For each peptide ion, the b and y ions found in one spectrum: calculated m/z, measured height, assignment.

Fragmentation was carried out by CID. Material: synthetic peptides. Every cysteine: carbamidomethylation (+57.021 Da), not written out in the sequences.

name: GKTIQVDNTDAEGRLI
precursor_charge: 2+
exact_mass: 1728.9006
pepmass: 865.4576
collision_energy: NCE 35
ms2:
  245.186: 1  # y2
  287.171: 2  # b3
  400.255: 10  # b4
  401.287: 3  # y3
  458.309: 46  # y4
  479.254: 4  # b9++
  528.314: 8  # b5
  552.270: 3  # y10++
  572.286: 1  # b11++
  587.351: 14  # y5
  627.382: 25  # b6
  658.388: 83  # y6
  665.318: 4  # b13++
  665.833: 4  # y12++
  722.376: 5  # y13++
  742.409: 51  # b7
  743.368: 49  # b14++
  773.415: 25  # y7
  799.910: 60  # b15++
  836.947: 12  # y15++
  856.452: 70  # b8
  874.463: 16  # y8
  957.500: 7  # b9
  988.506: 86  # y9
  1072.527: 49  # b10
  1103.533: 100  # y10
  1143.564: 7  # b11
  1202.601: 82  # y11
  1272.607: 30  # b12
  1329.628: 2  # b13
  1330.660: 61  # y12
  1443.744: 26  # y13
  1485.729: 1  # b14
  1544.792: 22  # y14

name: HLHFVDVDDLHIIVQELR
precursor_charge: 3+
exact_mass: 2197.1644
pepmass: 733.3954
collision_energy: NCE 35
ms2:
  251.150: 16  # b2
  268.142: 1  # b4++
  273.156: 1  # y4++
  288.203: 9  # y2
  375.190: 1  # b6++
  379.232: 1  # y6++
  388.209: 3  # b3
  417.246: 2  # y3
  482.238: 1  # b8++
  504.303: 12  # y8++
  535.278: 2  # b4
  539.751: 7  # b9++
  545.304: 8  # y4
  560.846: 23  # y9++
  596.293: 2  # b10++
  618.359: 18  # y10++
  634.346: 4  # b5
  644.373: 13  # y5
  664.823: 36  # b11++
  675.872: 2  # y11++
  725.407: 16  # y12++
  749.373: 6  # b6
  757.457: 31  # y6
  782.920: 3  # y13++
  827.441: 5  # b14++
  832.454: 11  # y14++
  848.441: 4  # b7
  870.541: 24  # y7
  891.470: 5  # b15++
  905.989: 28  # y15++
  955.992: 18  # b16++
  963.468: 5  # b8
  974.518: 100  # y16++
  1007.600: 8  # y8
  1012.534: 3  # b17++
  1031.060: 5  # y17++
  1078.495: 14  # b9
  1120.684: 4  # y9
  1191.579: 10  # b10
  1235.711: 1  # y10
  1328.638: 1  # b11
  1350.738: 1  # y11
  1441.722: 1  # b12
  1449.806: 1  # y12
  1564.833: 1  # y13
  1653.875: 1  # b14
  1663.901: 1  # y14
  1810.970: 1  # y15

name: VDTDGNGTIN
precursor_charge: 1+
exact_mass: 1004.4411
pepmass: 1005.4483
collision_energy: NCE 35
ms2:
  316.150: 2  # b3
  404.214: 1  # y4
  488.199: 1  # b5
  575.278: 10  # y6
  602.242: 14  # b6
  659.263: 11  # b7
  690.305: 5  # y7
  760.311: 21  # b8
  791.353: 9  # y8
  873.395: 100  # b9
  906.380: 2  # y9

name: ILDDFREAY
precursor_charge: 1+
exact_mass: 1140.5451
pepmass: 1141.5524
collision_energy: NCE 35
ms2:
  342.202: 1  # b3
  382.161: 1  # y3
  457.229: 1  # b4
  538.262: 2  # y4
  604.298: 1  # b5
  685.330: 100  # y5
  760.399: 7  # b6
  800.357: 37  # y6
  889.441: 5  # b7
  915.384: 4  # y7
  960.479: 24  # b8
  1028.468: 1  # y8

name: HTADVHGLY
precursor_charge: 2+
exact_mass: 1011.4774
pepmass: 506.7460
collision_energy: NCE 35
ms2:
  182.081: 14  # y1
  213.093: 1  # b4++
  239.114: 9  # b2
  245.126: 1  # y4++
  295.165: 4  # y2
  310.151: 4  # b3
  331.156: 9  # b6++
  352.174: 6  # y6++
  352.187: 6  # y3
  359.667: 62  # b7++
  416.209: 100  # b8++
  425.178: 35  # b4
  438.217: 2  # y8++
  489.246: 19  # y4
  524.246: 6  # b5
  588.314: 19  # y5
  661.305: 14  # b6
  703.341: 2  # y6
  718.327: 4  # b7
  774.378: 12  # y7
  831.411: 5  # b8
  875.426: 8  # y8

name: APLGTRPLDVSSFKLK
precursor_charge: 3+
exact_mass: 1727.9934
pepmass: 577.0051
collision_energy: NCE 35
ms2:
  169.097: 4  # b2
  260.197: 2  # y2
  268.184: 1  # y4++
  282.181: 4  # b3
  311.700: 2  # y5++
  339.203: 5  # b4
  347.206: 1  # b7++
  355.216: 4  # y6++
  388.292: 1  # y3
  403.748: 4  # b8++
  404.750: 12  # y7++
  440.250: 1  # b5
  461.261: 9  # b9++
  462.263: 3  # y8++
  510.795: 9  # b10++
  518.805: 3  # y9++
  535.360: 20  # y4
  567.332: 4  # y10++
  596.352: 7  # b6
  597.828: 10  # b12++
  622.392: 6  # y5
  645.382: 4  # y11++
  693.404: 2  # b7
  695.906: 6  # y12++
  709.424: 11  # y6
  724.417: 86  # y13++
  735.409: 7  # b14++
  780.959: 100  # y14++
  791.951: 9  # b15++
  806.488: 2  # b8
  808.493: 15  # y7
  829.485: 9  # y15++
  921.515: 4  # b9
  923.520: 4  # y8
  1020.584: 1  # b10
  1036.604: 1  # y9
  1107.616: 1  # b11
  1133.656: 1  # y10
  1194.648: 1  # b12
  1289.758: 1  # y11
  1341.716: 1  # b13

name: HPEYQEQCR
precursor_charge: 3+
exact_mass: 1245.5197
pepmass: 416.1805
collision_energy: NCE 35
ms2:
  175.119: 20  # y1
  232.108: 8  # y3++
  235.119: 32  # b2
  264.116: 5  # b4++
  296.629: 11  # y4++
  328.145: 78  # b5++
  335.150: 44  # y2
  360.658: 5  # y5++
  364.162: 22  # b3
  392.667: 68  # b6++
  442.190: 4  # y6++
  456.696: 26  # b7++
  463.208: 100  # y3
  527.225: 32  # b4
  555.238: 2  # y8++
  592.251: 89  # y4
  655.283: 26  # b5
  720.309: 1  # y5
  784.326: 7  # b6

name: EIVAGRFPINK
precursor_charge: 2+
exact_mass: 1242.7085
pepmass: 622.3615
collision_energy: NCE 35
ms2:
  243.134: 23  # b2
  261.156: 24  # y2
  342.202: 8  # b3
  374.240: 3  # y3
  387.219: 1  # b7++
  413.239: 3  # b4
  416.245: 3  # y7++
  451.764: 21  # y8++
  470.261: 1  # b5
  471.293: 26  # y4
  492.287: 2  # b9++
  501.298: 100  # y9++
  549.309: 2  # b10++
  557.840: 24  # y10++
  618.361: 1  # y5
  626.362: 7  # b6
  773.430: 32  # b7
  774.462: 17  # y6
  831.484: 59  # y7
  870.483: 3  # b8
  902.521: 79  # y8
  983.567: 58  # b9
  1001.589: 56  # y9
  1097.610: 33  # b10
  1114.673: 2  # y10

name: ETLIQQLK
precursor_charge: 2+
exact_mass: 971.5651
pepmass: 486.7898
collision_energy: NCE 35
ms2:
  147.113: 7  # y1
  231.098: 3  # b2
  260.197: 13  # y2
  315.203: 2  # y5++
  344.182: 2  # b3
  371.745: 12  # y6++
  388.255: 31  # y3
  422.269: 3  # y7++
  457.266: 5  # b4
  516.314: 100  # y4
  585.324: 2  # b5
  629.398: 23  # y5
  713.383: 8  # b6
  742.482: 11  # y6
  826.467: 5  # b7
  843.530: 1  # y7